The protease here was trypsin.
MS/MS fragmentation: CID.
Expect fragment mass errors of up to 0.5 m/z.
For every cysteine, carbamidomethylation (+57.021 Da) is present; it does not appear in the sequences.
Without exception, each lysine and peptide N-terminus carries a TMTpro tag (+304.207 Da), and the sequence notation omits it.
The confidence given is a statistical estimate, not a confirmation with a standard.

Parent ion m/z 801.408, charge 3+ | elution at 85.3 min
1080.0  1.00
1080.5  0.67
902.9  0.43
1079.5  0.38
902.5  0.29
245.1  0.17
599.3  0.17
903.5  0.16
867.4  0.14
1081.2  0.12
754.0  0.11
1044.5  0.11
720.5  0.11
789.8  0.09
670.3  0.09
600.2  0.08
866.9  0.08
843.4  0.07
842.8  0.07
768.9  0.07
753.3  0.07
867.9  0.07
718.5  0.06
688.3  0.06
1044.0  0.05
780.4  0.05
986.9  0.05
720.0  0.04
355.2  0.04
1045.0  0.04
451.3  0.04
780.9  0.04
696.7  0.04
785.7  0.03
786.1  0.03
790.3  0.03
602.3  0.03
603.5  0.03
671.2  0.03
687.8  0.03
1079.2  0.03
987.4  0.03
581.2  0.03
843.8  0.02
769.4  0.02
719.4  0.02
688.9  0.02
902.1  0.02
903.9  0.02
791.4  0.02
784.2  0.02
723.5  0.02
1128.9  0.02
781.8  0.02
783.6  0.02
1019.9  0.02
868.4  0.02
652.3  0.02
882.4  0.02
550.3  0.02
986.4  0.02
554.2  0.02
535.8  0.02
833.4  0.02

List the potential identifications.
- KGCYWAMVQAPADAPE (99%)

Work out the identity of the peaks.
y2 (245.1), y6-H2O (581.2), y6 (599.3), y6 iso1 (600.2), y7 (670.3), y7 iso1 (671.2), b9++ (867.4), b10++ (902.9), b13++ (1044.5), b14++ (1080.0)

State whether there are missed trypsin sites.
The peptide has 1, after K1.

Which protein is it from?
Antigen peptide transporter 1 (TAP1, Q03518), residues 733 to 748.

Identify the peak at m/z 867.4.
Peak m/z 867.4 -> b9++: the first 9 residues (KGCYWAMVQ), charge 2+.

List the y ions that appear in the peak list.
y2, y6 and y7.